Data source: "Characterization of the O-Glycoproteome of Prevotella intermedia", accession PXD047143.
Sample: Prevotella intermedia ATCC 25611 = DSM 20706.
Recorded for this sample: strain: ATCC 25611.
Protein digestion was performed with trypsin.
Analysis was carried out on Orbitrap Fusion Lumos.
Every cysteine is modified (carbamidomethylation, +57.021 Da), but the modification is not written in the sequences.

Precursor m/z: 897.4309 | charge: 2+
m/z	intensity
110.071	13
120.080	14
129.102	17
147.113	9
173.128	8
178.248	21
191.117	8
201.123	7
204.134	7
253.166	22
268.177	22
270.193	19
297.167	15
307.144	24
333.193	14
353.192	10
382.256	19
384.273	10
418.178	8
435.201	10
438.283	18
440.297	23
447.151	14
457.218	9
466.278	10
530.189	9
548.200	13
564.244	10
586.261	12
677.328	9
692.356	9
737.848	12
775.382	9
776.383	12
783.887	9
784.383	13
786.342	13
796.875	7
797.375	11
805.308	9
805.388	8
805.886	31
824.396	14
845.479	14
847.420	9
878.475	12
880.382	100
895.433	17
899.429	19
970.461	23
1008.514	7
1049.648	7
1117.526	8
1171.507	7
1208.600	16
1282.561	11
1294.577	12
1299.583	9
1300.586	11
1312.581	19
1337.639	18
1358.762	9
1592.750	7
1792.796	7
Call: FATHEEALAFLEQCK, 0.99
Formula: C80H120N20O25S | Theoretical neutral mass: 1792.8454 Da | Intensity explained: 32% | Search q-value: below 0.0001 | Protein match: DNA topoisomerase 1 (topA, A0A2D3L6X6) | Location: 235-249 | Organism: Prevotella intermedia | Order taken from the database: F1-T3, E6-A7
Peak annotations: y1 +K (147.11) | y2 +C (307.14) | y3 +Q (435.20) | y4 +E (564.24) | y5 +L (677.33) | y6 +F (824.40) | y7 +A (895.43) | y8 +L (1008.51) | y10 +EA (1208.60) | y11 +E (1337.64) | y12(2+) +H (737.85) | b4 (457.22) | b5 +E (586.26) | b7 +EA (786.34) | b8 +L (899.43) | b9 +A (970.46) | b10 +F (1117.53) | y1-H2O (129.10) | y3-NH3 (418.18) | a2 (191.12) | imm. H (110.07) | imm. F (120.08)